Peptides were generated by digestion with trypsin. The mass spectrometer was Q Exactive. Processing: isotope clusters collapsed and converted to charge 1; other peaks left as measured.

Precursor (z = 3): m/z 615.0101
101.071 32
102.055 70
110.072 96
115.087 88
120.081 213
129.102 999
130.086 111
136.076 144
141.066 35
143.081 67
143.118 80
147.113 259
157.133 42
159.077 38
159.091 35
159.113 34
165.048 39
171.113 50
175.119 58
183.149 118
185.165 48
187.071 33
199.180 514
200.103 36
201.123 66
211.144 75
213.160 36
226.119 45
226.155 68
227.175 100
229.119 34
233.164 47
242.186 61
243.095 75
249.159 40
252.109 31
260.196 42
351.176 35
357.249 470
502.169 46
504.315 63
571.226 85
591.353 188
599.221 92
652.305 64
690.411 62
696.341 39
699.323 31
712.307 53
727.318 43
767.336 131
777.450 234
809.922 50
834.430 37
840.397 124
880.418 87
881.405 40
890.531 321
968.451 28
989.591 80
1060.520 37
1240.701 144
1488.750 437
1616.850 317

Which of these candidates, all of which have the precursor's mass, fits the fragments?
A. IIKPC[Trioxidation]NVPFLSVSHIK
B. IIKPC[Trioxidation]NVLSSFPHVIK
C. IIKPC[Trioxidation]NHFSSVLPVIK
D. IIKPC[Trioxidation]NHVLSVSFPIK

Selected: D, IIKPC[Trioxidation]NHVLSVSFPIK.

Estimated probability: 0.85
Peak identities: imm. H (110.07), imm. F (120.08), y1-H2O (129.10), y1-NH3 (130.09), y1 (147.11), internal PI-CO (183.15), internal VL-CO (185.17), a2 (199.18), internal LS (201.12), internal PI (211.14), internal VL (213.16), internal KP (226.16), b2 (227.18), y2-H2O (242.19), internal NH (252.11), y2 (260.20), internal NHV (351.18), y3 (357.25), internal C[Trioxidation]NHV (502.17), y4 (504.32), y5 (591.35), internal PC[Trioxidation]NHV (599.22), y6 (690.41), y12++ (696.34), internal PC[Trioxidation]NHVL (712.31), y7 (777.45), y8 (890.53), y9 (989.59), y11 (1240.70), y13 (1488.75), y14 (1616.85)